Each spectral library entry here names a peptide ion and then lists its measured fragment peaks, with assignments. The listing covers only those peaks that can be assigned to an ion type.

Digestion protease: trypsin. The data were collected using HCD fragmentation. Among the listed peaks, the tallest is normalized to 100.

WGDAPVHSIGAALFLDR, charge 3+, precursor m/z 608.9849
  110.070, 22 <immonium H>
  120.080, 27 <immonium F>
  159.091, 100 <immonium W>
  175.118, 47 <y1>
  550.296, 50 <y4>
  591.321, 28 <y11-H2O++>
  600.328, 33 <y11++>
  663.378, 20 <y5>
  698.388, 27 <y13++>
  733.904, 23 <y14++>
  734.411, 72 <y6>
  791.422, 18 <y15++>
  805.452, 15 <y7>
  819.927, 59 <y16++>
  862.472, 92 <y8>
  975.556, 52 <y9>
  1062.588, 77 <y10>
  1199.646, 22 <y11>
Confidence in the match: firm

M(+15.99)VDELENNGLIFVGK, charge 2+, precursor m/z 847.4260
  120.081, 19 <immonium F>
  129.102, 19 <y1-H2O>
  186.123, 17 <y2-H2O>
  204.134, 65 <y2>
  219.116, 100 <a2>
  247.109, 38 <b2>
  303.200, 27 <y3>
  362.139, 31 <b3>
  450.267, 55 <y4>
  961.547, 21 <y9>
  1090.598, 43 <y10>
  1203.671, 24 <y11>
  1447.732, 25 <y13>
Confidence in the match: firm

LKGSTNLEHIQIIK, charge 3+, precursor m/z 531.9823
  129.101, 100 <y1-H2O>
  130.085, 7 <y1-NH3>
  147.113, 18 <y1>
  242.185, 10 <b2>
  376.248, 8 <y6++>
  494.285, 32 <y13+++>
  611.325, 24 <b11++>
  614.425, 10 <y5>
  668.375, 24 <y12-NH3++>
  676.880, 78 <y12++>
  740.922, 15 <y13++>
  751.489, 17 <y6>
  880.515, 12 <y7>
Confidence in the match: firm

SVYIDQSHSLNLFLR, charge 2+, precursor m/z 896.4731
  136.075, 61 <immonium Y>
  159.112, 29 <a2>
  175.119, 18 <y1>
  187.107, 34 <b2>
  350.170, 83 <b3>
  392.180, 29 <int YID>
  435.272, 23 <y3>
  599.325, 15 <y10-NH3++>
  665.360, 27 <y11++>
  721.899, 17 <y12++>
  775.470, 19 <y6>
  794.404, 11 <y13-H2O++>
  803.419, 47 <y13++>
  862.510, 80 <y7>
  887.472, 12 <prec-H2O++>
  887.969, 17 <prec-NH3++>
  999.560, 61 <y8>
  1086.605, 79 <y9>
  1214.664, 46 <y10>
  1329.683, 100 <y11>
  1442.775, 27 <y12>
  1605.849, 14 <y13>
Confidence in the match: firm